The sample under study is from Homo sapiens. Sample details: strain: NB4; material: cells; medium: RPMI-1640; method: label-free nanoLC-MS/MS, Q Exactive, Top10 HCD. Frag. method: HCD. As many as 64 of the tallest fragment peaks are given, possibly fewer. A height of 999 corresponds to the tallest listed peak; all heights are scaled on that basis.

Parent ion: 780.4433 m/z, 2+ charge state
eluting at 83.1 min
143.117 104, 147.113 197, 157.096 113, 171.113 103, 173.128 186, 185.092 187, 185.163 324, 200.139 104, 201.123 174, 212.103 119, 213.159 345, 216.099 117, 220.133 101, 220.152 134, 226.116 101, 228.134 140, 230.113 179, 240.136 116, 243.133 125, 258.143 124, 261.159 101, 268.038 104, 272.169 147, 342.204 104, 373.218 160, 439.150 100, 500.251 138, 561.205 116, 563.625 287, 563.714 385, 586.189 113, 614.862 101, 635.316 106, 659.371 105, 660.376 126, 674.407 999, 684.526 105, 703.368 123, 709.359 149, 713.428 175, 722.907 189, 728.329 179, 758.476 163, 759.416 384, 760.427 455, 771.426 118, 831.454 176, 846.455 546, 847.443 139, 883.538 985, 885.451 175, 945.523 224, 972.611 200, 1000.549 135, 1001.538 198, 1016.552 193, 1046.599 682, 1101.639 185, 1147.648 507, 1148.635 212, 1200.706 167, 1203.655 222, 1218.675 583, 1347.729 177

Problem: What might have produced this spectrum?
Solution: VLEATYGINIITPR - 0.99

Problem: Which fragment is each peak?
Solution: 272.169 y2, 373.218 y3, 713.428 y6, 883.538 y8, 1046.599 y9, 1147.648 y10, 1218.675 y11, 1347.729 y12, 213.159 b2, 342.204 b3, 847.443 b8, 185.163 a2, 771.426 prec-H2O++

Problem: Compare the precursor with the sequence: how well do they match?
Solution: We calculate m/z 780.4432, so the error is +0.1 ppm.

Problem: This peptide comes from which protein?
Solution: Large subunit GTPase 1 homolog (LSG1, Q9H089), residues 482 to 495.

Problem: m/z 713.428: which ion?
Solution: The peak at m/z 713.428 belongs to y6, i.e. the last 6 residues (NIITPR), charge 1+.

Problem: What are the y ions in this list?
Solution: y2, y3, y6, y8, y9, y10, y11 and y12.